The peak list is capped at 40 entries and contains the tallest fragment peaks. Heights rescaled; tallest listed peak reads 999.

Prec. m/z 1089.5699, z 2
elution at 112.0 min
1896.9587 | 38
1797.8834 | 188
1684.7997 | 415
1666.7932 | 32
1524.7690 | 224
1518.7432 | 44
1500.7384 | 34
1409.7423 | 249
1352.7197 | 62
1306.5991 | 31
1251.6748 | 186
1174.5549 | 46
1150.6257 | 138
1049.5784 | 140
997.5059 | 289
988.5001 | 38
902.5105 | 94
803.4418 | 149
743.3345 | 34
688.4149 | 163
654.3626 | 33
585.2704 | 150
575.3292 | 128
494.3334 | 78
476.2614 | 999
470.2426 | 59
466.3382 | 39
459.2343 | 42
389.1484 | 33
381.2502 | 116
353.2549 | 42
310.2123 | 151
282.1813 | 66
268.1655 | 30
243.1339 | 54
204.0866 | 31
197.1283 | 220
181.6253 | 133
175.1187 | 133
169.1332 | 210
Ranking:
1. LAPVLC(+57.02)DGTTTFVDLVPGFR	99%
Mods: carbamidomethylation on C6
Formula: C99H156N24O29S
Precursor error: +2.8 ppm
Bonds covered: 16 of 19
Protein match: Centromere/kinetochore protein zw10 homolog (Zw10, G3ILM5)
Location: 563-582
Species: Cricetulus griseus
Precursor neutral mass: 2177.125 Da
Matched peaks:
1896.9587 | 38 = y17
1797.8834 | 188 = y16
1684.7997 | 415 = y15
1666.7932 | 32 = y15-H2O
1524.7690 | 224 = y14
1518.7432 | 44 = ?
1500.7384 | 34 = ?
1409.7423 | 249 = y13
1352.7197 | 62 = y12
1306.5991 | 31 = ?
1251.6748 | 186 = y11
1174.5549 | 46 = ?
1150.6257 | 138 = y10
1049.5784 | 140 = y9
997.5059 | 289 = y18++
988.5001 | 38 = y18-H2O++
902.5105 | 94 = y8
803.4418 | 149 = y7
743.3345 | 34 = ?
688.4149 | 163 = y6
654.3626 | 33 = b6
585.2704 | 150 = int. PVLC(+57.02)D
575.3292 | 128 = y5
494.3334 | 78 = b5
476.2614 | 999 = y4
470.2426 | 59 = int. PVLC(+57.02)
466.3382 | 39 = a5
459.2343 | 42 = y4-NH3
389.1484 | 33 = int. LC(+57.02)D
381.2502 | 116 = b4
353.2549 | 42 = a4
310.2123 | 151 = int. PVL
282.1813 | 66 = b3
268.1655 | 30 = int. APV
243.1339 | 54 = ?
204.0866 | 31 = ?
197.1283 | 220 = int. PV
181.6253 | 133 = ?
175.1187 | 133 = y1
169.1332 | 210 = int. PV-CO

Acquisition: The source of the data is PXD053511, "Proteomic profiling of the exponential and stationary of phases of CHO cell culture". The sample derives from Cricetulus griseus. The sample: strain: CHO-K1GS (non-antibody producing); material: cell pellet; medium: CD FortiCHO with 4 mM L-glutamine; treatment: cycloheximide before harvest; dose: 100 µg/ml for 5 min; time: 96 h (exponential phase). Enzyme used for proteolysis: trypsin. Which instrument and fragmentation? Orbitrap Eclipse and HCD.